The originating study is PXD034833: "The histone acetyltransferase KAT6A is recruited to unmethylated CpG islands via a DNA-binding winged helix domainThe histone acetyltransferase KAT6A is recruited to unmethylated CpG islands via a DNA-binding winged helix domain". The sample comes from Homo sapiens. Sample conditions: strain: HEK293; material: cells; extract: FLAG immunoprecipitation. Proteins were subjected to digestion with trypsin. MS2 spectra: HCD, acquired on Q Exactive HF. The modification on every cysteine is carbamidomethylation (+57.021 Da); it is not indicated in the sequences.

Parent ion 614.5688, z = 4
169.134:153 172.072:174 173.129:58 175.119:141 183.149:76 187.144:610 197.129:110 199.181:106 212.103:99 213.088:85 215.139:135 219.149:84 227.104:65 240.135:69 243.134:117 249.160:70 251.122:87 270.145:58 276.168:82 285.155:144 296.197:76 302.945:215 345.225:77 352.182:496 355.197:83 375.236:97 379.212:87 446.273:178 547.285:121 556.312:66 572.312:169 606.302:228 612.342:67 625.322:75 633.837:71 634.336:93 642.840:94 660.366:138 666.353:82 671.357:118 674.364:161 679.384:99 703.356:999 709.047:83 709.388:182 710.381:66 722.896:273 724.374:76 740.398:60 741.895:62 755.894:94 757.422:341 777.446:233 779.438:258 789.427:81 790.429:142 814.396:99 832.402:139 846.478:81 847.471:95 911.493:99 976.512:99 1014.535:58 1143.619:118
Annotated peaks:
175.12  y1 +R
276.17  y2 +T
375.24  y3 +V
446.27  y4 +A
606.30  y5 +C
703.36  y6 +P
352.18  y6++
832.40  y7 +E
674.36  b12++
755.89  b13++ +Y
814.40  y7-H2O
251.12  a2
296.20  int(PVV)
Candidates, best first: {"MFKLDTGKMPVVYLEPCAVTR": "high"}
Elemental formula: C110H179N27O30S3
Mass error: -0.5 ppm
Bond coverage: 9 of 20
Species: Homo sapiens
Neutral mass: 2454.246 Da
Order not fixed by the main ion series: M1-V12